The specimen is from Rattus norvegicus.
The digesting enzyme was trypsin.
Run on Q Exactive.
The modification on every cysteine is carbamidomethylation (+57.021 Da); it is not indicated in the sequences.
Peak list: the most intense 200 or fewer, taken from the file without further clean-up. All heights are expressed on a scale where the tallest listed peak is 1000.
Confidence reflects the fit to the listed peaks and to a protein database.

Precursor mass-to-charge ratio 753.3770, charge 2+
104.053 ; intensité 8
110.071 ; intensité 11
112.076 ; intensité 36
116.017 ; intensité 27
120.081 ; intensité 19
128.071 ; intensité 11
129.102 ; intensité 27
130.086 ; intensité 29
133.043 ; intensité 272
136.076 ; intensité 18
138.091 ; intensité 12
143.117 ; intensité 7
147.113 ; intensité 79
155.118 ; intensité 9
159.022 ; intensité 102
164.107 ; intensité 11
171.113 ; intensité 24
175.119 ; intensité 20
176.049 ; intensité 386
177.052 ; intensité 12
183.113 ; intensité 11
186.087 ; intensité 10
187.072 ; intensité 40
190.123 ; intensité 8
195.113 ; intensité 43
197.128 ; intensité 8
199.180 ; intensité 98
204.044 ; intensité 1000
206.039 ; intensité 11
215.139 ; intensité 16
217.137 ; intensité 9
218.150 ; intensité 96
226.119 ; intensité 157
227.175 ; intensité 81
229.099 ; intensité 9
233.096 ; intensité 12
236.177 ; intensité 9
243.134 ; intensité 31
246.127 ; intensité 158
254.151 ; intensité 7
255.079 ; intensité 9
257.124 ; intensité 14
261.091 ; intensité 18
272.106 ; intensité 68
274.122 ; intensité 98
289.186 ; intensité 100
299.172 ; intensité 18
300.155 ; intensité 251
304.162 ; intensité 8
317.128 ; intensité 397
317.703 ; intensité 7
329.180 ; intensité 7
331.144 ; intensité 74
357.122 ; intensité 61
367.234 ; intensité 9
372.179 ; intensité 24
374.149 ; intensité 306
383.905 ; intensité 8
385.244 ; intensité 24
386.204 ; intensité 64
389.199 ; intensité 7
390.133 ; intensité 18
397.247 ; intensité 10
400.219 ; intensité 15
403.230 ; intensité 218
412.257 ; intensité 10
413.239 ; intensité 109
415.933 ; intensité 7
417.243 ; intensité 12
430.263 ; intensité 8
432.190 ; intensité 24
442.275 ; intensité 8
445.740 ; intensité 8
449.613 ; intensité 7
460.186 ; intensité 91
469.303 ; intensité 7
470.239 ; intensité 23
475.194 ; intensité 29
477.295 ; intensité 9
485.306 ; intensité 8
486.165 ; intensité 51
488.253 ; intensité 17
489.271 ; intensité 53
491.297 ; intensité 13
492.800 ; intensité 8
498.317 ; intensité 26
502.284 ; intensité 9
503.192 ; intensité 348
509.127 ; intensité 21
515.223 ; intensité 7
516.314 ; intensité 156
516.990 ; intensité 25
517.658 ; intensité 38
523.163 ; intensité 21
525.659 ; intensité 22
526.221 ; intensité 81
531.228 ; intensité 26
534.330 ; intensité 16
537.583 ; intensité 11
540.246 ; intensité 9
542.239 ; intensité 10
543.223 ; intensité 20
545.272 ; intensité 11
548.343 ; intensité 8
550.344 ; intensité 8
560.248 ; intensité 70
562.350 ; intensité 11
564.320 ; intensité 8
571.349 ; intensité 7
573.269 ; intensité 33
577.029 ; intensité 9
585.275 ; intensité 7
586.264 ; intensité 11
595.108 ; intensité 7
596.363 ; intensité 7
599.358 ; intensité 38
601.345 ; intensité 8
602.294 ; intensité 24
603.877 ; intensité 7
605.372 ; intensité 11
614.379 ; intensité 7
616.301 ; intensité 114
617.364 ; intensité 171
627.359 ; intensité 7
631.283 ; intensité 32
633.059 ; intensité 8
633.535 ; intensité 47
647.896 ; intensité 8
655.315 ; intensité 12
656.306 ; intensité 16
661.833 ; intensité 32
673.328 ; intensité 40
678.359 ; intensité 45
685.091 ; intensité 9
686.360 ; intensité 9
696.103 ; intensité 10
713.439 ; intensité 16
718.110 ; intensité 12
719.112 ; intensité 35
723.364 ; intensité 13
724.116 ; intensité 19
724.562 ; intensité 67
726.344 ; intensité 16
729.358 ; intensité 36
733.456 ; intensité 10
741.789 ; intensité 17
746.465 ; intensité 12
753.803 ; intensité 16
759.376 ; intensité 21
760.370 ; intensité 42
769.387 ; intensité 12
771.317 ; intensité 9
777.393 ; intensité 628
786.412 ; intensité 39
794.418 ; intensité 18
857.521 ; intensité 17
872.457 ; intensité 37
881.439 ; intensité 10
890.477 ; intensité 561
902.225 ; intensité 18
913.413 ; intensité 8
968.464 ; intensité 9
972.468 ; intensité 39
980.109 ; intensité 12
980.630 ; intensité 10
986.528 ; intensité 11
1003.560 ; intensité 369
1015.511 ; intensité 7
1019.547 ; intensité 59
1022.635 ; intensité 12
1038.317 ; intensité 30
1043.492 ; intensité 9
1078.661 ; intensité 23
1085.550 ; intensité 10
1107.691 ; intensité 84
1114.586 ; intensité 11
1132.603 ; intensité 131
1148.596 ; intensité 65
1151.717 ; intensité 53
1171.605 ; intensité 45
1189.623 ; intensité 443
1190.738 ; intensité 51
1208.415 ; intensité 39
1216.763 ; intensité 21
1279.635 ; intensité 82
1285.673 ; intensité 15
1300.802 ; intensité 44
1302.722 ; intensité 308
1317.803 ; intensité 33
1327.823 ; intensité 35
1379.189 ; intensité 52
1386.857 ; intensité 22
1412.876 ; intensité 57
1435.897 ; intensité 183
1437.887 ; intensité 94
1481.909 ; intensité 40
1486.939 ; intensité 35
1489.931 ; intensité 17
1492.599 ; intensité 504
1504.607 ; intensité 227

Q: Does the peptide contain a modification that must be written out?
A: Yes. Modification list: carbamylation on the N-terminus.

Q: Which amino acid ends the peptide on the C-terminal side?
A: Lysine [K].

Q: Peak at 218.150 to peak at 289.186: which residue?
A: Here the gap is 71.036, a match for alanine (A) with its residue mass of 71.037.

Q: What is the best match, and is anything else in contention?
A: {"[Carbamyl]-CLGELICTLNAAK": "strong"}

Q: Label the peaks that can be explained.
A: [(129.102, "y1-H2O"), (130.086, "y1-NH3"), (133.043, "imm(C(cam))"), (143.117, "int(LG-CO)"), (147.113, "y1"), (171.113, "int(LG)"), (176.049, "a1"), (177.052, "a1 13C"), (186.087, "int(NA)"), (187.072, "int(GE)"), (197.128, "int(TL-H2O)"), (199.180, "int(LI-CO)"), (204.044, "b1"), (215.139, "int(TL)"), (218.150, "y2"), (227.175, "int(LI)"), (243.134, "int(EL)"), (246.127, "int(IC-CO)"), (257.124, "int(NAA)"), (274.122, "int(IC)"), (289.186, "y3"), (299.172, "int(LNA)"), (300.155, "int(LGE)"), (317.128, "b2"), (329.180, "int(TLN)"), (374.149, "b3"), (386.204, "y4-NH3"), (389.199, "y7++"), (400.219, "int(TLNA)"), (403.230, "y4"), (413.239, "int(LGEL)"), (445.740, "y8++"), (475.194, "a4"), (488.253, "int(LICT)"), (502.284, "y9++"), (503.192, "b4"), (516.314, "y5"), (617.364, "y6"), (729.358, "b6"), (759.376, "y7-H2O"), (760.370, "y7-NH3"), (777.393, "y7"), (890.477, "y8"), (986.528, "y9-NH3"), (1003.560, "y9"), (1114.586, "y10-H2O"), (1132.603, "y10"), (1171.605, "y11-H2O"), (1189.623, "y11"), (1285.673, "y12-NH3")]

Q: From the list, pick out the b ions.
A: b1, b2, b3, b4 and b6.

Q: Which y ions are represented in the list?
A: y1, y2, y3, y4, y5, y6, y7, y8, y9, y10 and y11.

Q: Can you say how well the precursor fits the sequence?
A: The deviation from the calculated m/z of 753.3762 is +1.1 ppm.